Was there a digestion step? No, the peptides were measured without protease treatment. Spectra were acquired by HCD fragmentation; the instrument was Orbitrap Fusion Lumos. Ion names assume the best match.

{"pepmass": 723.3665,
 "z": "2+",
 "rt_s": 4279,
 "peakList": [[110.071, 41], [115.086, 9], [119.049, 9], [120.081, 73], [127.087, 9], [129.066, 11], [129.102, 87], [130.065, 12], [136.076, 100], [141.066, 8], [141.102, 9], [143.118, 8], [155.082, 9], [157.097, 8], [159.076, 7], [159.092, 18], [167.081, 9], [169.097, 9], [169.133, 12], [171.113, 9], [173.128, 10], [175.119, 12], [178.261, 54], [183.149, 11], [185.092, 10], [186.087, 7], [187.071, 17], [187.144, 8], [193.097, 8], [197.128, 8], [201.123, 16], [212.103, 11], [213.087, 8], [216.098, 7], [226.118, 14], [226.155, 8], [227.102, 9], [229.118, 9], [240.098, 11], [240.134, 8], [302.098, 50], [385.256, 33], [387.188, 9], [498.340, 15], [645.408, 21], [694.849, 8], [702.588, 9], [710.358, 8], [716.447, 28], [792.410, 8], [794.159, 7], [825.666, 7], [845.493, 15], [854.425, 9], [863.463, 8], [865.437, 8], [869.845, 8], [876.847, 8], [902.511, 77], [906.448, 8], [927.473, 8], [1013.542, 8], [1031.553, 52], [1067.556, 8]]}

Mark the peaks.
y1 +R (175.119), y3 +PL (385.256), y4 +L (498.340), y5 +F (645.408), y6 +A (716.447), y7 +E (845.493), y8 +G (902.511), y9 +E (1031.553), b2 +AD (187.071), b3 +D (302.098), y9-H2O (1013.542), a2 (159.076), imm(F) (120.081)

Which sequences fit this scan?
1. ADDLEGEAFLPLR	0.99

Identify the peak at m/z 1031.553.
The peak at m/z 1031.553 is assigned to y9, which represents the last 9 residues (EGEAFLPLR), charge 1+.

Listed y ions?
y1, y3, y4, y5, y6, y7, y8 and y9.